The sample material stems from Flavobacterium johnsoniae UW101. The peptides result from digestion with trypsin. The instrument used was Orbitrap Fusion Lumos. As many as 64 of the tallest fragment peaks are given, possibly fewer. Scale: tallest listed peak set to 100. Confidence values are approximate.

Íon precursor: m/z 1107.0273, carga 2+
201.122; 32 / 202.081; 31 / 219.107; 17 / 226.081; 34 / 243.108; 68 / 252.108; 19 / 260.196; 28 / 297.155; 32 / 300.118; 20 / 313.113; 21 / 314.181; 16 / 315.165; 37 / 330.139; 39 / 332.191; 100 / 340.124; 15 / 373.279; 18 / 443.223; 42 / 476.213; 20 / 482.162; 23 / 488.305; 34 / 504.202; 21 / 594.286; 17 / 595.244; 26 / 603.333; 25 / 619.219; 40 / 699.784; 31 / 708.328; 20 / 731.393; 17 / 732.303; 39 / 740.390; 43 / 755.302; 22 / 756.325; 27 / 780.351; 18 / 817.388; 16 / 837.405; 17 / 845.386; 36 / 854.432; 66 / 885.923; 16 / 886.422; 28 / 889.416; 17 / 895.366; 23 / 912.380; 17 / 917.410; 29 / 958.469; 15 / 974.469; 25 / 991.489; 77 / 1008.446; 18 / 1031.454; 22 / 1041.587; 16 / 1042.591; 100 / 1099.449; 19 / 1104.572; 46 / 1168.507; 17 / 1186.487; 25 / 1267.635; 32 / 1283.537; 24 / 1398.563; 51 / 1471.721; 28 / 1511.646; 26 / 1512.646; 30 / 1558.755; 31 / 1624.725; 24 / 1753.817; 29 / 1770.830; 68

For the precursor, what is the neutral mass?
That works out to 2212.040 Da: (m/z − 1.00728) × 2.

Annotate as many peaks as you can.
y2 +IK at 260.196; y3 +L at 373.279; y4 +D at 488.305; y5 +D at 603.333; y6 +H at 740.390; y7 +N at 854.432; y8 +H at 991.489; y9 +L at 1104.572; y10 +Y at 1267.635; y12 +GF at 1471.721; y13 +S at 1558.755; y15 +PD at 1770.830; y15++ at 885.923; b2 +LS at 201.122; b3 +N at 315.165; b4 +Q at 443.223; y8-NH3 at 974.469; y15-NH3 at 1753.817; b3-H2O at 297.155; b16-NH3++ at 912.380; int. PDS at 300.118; int. SNQ at 330.139; int. NHDD at 482.162; int. PDSGF at 504.202; y15++ 13C at 886.422

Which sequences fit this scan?
LSNQPDSGFYLHNHDDLIK (very strong)